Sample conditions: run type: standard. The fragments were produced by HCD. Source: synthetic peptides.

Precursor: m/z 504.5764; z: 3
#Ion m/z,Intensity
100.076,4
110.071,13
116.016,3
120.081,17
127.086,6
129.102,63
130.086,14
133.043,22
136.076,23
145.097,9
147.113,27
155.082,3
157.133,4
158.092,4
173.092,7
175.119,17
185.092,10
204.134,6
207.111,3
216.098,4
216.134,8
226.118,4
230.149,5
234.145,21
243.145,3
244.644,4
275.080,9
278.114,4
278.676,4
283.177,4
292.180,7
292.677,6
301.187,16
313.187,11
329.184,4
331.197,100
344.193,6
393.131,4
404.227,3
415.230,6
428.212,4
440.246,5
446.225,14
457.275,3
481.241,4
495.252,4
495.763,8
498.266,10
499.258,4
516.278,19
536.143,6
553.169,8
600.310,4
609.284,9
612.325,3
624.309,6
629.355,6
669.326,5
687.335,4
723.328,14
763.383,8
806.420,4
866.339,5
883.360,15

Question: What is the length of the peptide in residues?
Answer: Residue count: 13.

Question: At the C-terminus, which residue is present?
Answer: Lysine, symbol K.

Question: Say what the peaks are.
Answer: [(129.10, "y1-H2O+"), (130.09, "y1-NH3+"), (133.04, "Imm-C(cam)"), (136.08, "Imm-Y"), (145.10, "a2+"), (147.11, "y1+"), (155.08, "b2-H2O+"), (173.09, "b2+"), (185.09, "int. PS"), (216.10, "int. NT"), (216.13, "y2-H2O+"), (230.15, "int. TK"), (234.15, "y2+"), (243.15, "int. KN"), (275.08, "int. C[Carbamidomethyl]N"), (278.11, "int. NY"), (283.18, "b3-H2O+"), (301.19, "b3+"), (313.19, "y3-H2O+"), (329.18, "int. NTL"), (331.20, "y3+"), (344.19, "int. TKN"), (415.23, "b4+"), (428.21, "y4-H2O+"), (446.23, "y4+"), (457.28, "int. KNTL"), (498.27, "b5-H2O+"), (516.28, "b5+"), (553.17, "int. C[Carbamidomethyl]NYD"), (609.28, "y5+"), (629.36, "b6+"), (723.33, "y6+"), (866.34, "y7-NH3+"), (883.36, "y7+")]

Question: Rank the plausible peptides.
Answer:
- ATKNTLC[Carbamidomethyl]NYDPSK - confident, 99%

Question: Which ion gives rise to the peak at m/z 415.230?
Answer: The peak at m/z 415.230 is b4+: the first 4 residues (ATKN), charge 1+.